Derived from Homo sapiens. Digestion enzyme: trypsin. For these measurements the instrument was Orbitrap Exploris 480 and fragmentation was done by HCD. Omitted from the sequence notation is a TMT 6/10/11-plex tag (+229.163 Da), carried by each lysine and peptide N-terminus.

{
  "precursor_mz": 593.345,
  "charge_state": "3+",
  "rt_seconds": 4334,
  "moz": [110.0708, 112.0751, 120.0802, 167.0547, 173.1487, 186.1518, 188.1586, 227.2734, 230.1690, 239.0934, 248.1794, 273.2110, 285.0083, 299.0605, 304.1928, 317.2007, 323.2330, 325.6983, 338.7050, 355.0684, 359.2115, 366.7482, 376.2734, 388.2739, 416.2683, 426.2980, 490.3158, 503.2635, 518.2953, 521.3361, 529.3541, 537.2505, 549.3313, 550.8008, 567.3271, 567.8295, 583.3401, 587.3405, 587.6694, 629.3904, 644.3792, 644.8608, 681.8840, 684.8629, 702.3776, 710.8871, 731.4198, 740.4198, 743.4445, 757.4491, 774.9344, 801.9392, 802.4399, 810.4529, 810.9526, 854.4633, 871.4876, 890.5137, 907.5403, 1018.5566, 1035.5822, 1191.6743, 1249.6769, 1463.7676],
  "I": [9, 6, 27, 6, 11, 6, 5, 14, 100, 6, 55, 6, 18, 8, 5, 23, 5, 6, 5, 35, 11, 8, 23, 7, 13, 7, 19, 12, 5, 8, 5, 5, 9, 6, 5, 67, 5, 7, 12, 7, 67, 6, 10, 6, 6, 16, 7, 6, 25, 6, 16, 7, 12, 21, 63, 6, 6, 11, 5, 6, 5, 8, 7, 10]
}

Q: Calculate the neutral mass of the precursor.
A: M = (m/z − 1.00728) × 3 = 1777.013 Da.

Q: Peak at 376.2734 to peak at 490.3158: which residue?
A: With a residue mass of 114.0429, asparagine (N) matches the gap of 114.0424.

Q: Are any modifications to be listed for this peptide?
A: The answer is no.

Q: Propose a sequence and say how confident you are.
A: SVIDVFNQRNK (confidence 0.99)

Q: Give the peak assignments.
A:
- F immonium, 120.0802
- cleaved tag, 230.1690
- b1, 317.2007
- y1, 376.2734
- a2, 388.2739
- b2, 416.2683
- y2, 490.3158
- y6++, 518.2953
- b3, 529.3541
- y7++, 567.8295
- prec-H2O+++, 587.3405
- prec-NH3+++, 587.6694
- y3-NH3, 629.3904
- b4, 644.3792
- b9++, 644.8608
- y9++, 681.8840
- y10++, 731.4198
- b5, 743.4445
- y4-NH3, 757.4491
- y5-NH3, 871.4876
- b6, 890.5137
- y6-NH3, 1018.5566
- y6, 1035.5822
- y8, 1249.6769

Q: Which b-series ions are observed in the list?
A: b1, b2, b3, b4, b5, b6 and b9.

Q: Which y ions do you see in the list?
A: y1, y2, y6, y7, y8, y9 and y10.